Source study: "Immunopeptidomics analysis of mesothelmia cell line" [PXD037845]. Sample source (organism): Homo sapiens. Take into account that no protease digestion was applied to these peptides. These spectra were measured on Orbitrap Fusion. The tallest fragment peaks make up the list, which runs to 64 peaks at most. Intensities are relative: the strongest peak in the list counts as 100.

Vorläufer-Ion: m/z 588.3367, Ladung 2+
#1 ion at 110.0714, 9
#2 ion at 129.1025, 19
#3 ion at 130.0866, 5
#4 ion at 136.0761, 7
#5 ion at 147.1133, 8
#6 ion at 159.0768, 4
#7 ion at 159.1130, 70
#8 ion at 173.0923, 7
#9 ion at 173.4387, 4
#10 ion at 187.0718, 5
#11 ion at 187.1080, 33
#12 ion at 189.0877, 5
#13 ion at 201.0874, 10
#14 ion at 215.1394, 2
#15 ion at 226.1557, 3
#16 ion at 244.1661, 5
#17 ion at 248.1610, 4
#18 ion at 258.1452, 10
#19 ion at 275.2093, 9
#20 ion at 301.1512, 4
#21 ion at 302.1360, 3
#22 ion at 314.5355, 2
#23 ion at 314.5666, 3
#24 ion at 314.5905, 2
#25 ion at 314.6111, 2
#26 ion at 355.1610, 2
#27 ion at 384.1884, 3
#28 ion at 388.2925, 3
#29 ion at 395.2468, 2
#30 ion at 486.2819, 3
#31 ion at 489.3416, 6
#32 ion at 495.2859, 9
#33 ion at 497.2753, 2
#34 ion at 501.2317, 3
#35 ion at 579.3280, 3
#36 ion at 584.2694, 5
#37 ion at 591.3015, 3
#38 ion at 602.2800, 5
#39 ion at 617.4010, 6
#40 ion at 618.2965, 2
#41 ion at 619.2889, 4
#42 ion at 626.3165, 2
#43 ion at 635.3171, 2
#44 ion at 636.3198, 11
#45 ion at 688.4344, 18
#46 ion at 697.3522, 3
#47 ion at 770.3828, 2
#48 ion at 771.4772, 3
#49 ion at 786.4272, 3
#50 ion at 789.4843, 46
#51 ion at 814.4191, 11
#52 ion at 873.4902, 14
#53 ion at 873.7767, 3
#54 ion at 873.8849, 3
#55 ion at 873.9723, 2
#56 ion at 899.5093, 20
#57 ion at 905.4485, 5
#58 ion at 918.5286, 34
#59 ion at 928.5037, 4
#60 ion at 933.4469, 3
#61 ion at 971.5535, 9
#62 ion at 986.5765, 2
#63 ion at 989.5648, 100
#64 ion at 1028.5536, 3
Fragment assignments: 147.1133 = y1 +K; 275.2093 = y2 +K; 388.2925 = y3 +I; 489.3416 = y4 +T; 617.4010 = y5 +Q; 688.4344 = y6 +A; 789.4843 = y7 +T; 395.2468 = y7^2; 918.5286 = y8 +E; 989.5648 = y9 +A; 495.2859 = y9^2; 187.1080 = b2 +SV; 258.1452 = b3 +A; 129.1025 = y1-H2O; 130.0866 = y1-NH3; 771.4772 = y7-H2O; 971.5535 = y9-H2O; 486.2819 = y9-H2O^2; 159.1130 = a2; 579.3280 = precursor-H2O^2; 173.0923 = internal TA; 201.0874 = internal AE; 215.1394 = internal TI; 301.1512 = internal TAQ; 302.1360 = internal AET
Possible sequences:
1) SVAETAQTIKK: almost certain, 99%
Modifications: none
Elemental formula: C50H90N14O18
Calculated mass: 1174.6558 Da
Mass error: +2.6 ppm
Intensity explained: 70%
Bond coverage: 9 of 10
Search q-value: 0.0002
Residues whose order the peaks leave open: S1-V2